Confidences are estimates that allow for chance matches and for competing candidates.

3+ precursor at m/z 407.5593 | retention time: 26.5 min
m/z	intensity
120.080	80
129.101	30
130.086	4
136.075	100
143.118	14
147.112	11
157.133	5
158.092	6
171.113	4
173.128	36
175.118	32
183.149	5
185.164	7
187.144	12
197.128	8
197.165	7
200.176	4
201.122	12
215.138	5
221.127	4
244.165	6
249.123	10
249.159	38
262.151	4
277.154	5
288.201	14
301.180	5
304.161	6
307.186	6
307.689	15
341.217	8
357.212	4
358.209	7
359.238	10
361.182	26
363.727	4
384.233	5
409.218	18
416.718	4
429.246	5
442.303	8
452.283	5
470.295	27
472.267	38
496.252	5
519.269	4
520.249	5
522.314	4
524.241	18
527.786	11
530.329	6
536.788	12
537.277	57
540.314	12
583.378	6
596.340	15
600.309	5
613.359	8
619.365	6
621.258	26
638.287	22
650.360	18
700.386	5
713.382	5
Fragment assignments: Y immonium at 136.08, y1-NH3 at 158.09, y1 at 175.12, a2 at 200.18, y2 at 304.16, int LIN at 341.22, b3 at 357.21, y3 at 361.18, a4 at 442.30, b4-H2O at 452.28, b4 at 470.30, y4 at 524.24, b5 at 583.38, y5-NH3 at 621.26, y5 at 638.29
Top hit: KVELINYGER (0.99)
Modified residues: none; Share of listed intensity explained: 33%; Bond coverage: 7 of 9; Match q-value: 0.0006; Protein match: Uncharacterized helicase C28H8.3 (C28H8.3, Q09475); Protein positions: 968-977; Species: Caenorhabditis elegans

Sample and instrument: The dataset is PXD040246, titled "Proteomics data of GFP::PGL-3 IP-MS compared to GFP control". Organism: Caenorhabditis elegans. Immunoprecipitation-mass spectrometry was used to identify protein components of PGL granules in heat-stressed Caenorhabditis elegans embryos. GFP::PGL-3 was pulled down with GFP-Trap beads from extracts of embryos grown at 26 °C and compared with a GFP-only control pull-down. Embryo extracts incubated with GFP-Trap beads, washed, boiled in SDS buffer, SDS-PAGE and in-gel digestion; nanoLC (C18, 73-min gradient) on Orbitrap Exploris 480 with FAIMS Pro (CV -45/-65), DDA, label-free quantification. Sample conditions: material: embryos; treatment: heat stress (26 °C); extract: GFP-Trap immunoprecipitation. The digesting enzyme was trypsin. Instrument: Orbitrap Exploris 480; fragmentation: HCD.